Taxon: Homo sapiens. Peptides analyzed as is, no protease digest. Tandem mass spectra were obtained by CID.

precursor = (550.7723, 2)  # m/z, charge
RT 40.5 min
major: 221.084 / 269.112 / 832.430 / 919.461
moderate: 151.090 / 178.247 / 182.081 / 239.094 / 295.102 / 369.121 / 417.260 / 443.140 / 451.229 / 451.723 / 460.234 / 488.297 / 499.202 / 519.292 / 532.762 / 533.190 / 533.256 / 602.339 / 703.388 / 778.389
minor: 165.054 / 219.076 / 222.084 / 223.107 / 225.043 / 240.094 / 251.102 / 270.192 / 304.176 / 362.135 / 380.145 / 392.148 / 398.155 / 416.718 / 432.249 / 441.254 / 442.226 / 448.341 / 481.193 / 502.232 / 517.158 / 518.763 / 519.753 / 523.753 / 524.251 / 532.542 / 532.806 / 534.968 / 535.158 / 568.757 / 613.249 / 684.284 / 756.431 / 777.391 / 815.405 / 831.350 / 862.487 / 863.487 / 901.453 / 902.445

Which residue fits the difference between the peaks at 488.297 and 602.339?
The interval measures 114.042 and matches asparagine (N), residue mass 114.043.

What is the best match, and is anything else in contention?
RIFANTESY (confident)

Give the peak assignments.
182.081 y(1) +Y, 269.112 y(2) +S, 398.155 y(3) +E, 499.202 y(4) +T, 613.249 y(5) +N, 684.284 y(6) +A, 831.350 y(7) +F, 270.192 b(2) +RI, 417.260 b(3) +F, 488.297 b(4) +A, 602.339 b(5) +N, 703.388 b(6) +T, 832.430 b(7) +E, 416.718 b(7)++, 919.461 b(8) +S, 460.234 b(8)++, 251.102 y(2)-H2O, 380.145 y(3)-H2O, 481.193 y(4)-H2O, 815.405 b(7)-NH3, 901.453 b(8)-H2O, 451.229 b(8)-H2O++, 451.723 b(8)-NH3++